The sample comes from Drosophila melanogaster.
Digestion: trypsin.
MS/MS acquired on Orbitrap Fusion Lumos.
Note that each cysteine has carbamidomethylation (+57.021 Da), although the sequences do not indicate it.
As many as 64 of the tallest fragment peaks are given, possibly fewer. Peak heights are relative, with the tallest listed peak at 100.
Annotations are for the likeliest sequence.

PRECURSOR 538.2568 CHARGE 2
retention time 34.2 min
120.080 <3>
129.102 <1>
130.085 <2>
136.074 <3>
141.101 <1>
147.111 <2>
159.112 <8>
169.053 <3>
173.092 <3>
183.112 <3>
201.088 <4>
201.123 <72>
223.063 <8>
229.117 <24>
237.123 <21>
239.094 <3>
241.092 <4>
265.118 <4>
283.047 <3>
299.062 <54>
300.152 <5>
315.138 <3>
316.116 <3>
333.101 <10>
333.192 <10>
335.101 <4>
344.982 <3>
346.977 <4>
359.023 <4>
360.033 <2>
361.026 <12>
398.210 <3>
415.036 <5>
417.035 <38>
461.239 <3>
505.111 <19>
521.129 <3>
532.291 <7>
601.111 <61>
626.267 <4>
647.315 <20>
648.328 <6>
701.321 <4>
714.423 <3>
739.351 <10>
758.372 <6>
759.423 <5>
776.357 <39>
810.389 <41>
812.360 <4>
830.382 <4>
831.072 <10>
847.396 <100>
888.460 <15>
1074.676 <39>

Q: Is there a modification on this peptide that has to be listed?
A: No modification to report.

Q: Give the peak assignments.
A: y1 at 147.111, y2 at 333.192, y4 at 532.291, y5 at 647.315, y6 at 776.357, y7 at 847.396, b2 at 229.117, b3 at 300.152, y1-H2O at 129.102, y1-NH3 at 130.085, y7-NH3 at 830.382, a2 at 201.123, AED internal at 316.116

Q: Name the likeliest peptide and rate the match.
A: DLAEDAQWK
Probability: 0.99